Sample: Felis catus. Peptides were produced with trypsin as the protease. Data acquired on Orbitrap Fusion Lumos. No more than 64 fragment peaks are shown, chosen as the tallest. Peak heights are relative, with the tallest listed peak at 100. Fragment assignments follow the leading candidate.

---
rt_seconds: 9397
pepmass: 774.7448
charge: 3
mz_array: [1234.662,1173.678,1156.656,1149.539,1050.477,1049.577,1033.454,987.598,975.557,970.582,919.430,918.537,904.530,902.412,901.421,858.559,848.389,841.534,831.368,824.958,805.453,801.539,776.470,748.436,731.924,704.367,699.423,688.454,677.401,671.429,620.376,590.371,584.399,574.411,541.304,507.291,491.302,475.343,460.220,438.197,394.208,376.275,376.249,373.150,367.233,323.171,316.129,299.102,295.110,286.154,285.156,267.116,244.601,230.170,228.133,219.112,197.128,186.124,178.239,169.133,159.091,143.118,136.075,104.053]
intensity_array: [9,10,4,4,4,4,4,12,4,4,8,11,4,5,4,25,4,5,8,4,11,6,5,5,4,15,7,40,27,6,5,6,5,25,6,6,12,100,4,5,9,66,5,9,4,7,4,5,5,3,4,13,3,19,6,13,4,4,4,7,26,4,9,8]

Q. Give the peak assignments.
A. 376.275 y1 +K(+229.16) | 475.343 y2 +V | 574.411 y3 +V | 688.454 y4 +N | 801.539 y5 +L | 858.559 y6 +G | 987.598 y7 +E | 1173.678 y8 +W | 295.110 b2 +YM | 848.389 b8 | 919.430 b9 +A | 1050.477 b10 +M | 1149.539 b11 +V | 671.429 y4-NH3 | 841.534 y6-NH3 | 970.582 y7-NH3 | 1156.656 y8-NH3 | 831.368 b8-NH3 | 901.421 b9-H2O | 902.412 b9-NH3 | 1033.454 b10-NH3 | 267.116 a2 | 169.133 int PV-CO | 197.128 int PV | 228.133 int LN | 285.156 int GLN | 286.154 int VW | 316.129 int WE | 367.233 int PVVA | 373.150 int WEG | 104.053 M immonium | 136.075 Y immonium | 159.091 W immonium | 230.170 tag ion

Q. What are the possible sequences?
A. YMNSGPVVAMVWEGLNVVK(+229.16)
ID confidence: secure, 99%
Alternatives: none close

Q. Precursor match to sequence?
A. +0.5 ppm, based on a calculated m/z of 774.7444.

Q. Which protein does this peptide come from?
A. Nucleoside diphosphate kinase (NME2, A0ABI7Y4P9), residues 67 to 85.

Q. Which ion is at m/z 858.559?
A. m/z 858.559 = y6; the last 6 residues (GLNVVK), charge 1+.